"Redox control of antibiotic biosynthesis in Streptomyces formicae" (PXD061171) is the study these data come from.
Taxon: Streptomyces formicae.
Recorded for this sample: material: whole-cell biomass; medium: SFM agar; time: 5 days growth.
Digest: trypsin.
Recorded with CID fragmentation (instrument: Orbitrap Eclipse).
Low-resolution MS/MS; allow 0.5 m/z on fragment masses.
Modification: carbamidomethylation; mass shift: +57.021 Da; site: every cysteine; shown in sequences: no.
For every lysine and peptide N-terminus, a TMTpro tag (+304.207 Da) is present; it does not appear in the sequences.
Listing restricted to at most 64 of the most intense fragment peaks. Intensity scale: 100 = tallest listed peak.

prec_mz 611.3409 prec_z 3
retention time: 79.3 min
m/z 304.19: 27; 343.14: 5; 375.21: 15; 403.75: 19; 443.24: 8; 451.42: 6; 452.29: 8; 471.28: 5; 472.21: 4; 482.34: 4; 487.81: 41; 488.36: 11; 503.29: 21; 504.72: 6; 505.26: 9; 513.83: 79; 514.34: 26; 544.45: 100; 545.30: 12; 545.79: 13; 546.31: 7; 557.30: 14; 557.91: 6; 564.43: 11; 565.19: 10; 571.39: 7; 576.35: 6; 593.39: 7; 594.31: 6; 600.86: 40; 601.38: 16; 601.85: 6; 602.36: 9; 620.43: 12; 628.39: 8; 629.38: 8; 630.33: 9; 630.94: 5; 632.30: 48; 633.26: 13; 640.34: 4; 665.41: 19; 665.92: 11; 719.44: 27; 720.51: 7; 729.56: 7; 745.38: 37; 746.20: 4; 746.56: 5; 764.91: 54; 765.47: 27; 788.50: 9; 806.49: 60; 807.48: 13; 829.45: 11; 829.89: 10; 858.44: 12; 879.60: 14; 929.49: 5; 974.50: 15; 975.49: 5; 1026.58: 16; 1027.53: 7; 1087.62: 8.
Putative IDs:
1. SLDVSPALLEQAER, probability 99%
PTMs: only the fixed ones | Formula: C73[13C]7H135N19[15N]2O27 | Mass error: -0.2 ppm | Explained intensity: 68% | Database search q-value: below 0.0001 | Source protein: Uncharacterized protein (KY5_5506, A0A291QGB0) | Position in protein: 2-15 | Protein's organism: Streptomyces formicae
Peaks accounted for: {"304.19": "y2+", "375.21": "y3+", "487.81": "b7++", "503.29": "y4+", "513.83": "y9++", "544.45": "b8++", "557.30": "y10++", "600.86": "b9++", "620.43": "b3+", "632.30": "y5+", "633.26": "y5+ isotope", "665.41": "b10++", "719.44": "b4+", "729.56": "b11++", "745.38": "y6+", "746.20": "y6+ isotope", "764.91": "b12++", "788.50": "b5-H2O+", "806.49": "b5+", "807.48": "b5+ isotope", "829.45": "b13++", "858.44": "y7+", "929.49": "y8+", "974.50": "b7+", "975.49": "b7+ isotope", "1026.58": "y9+", "1027.53": "y9+ isotope", "1087.62": "b8+"}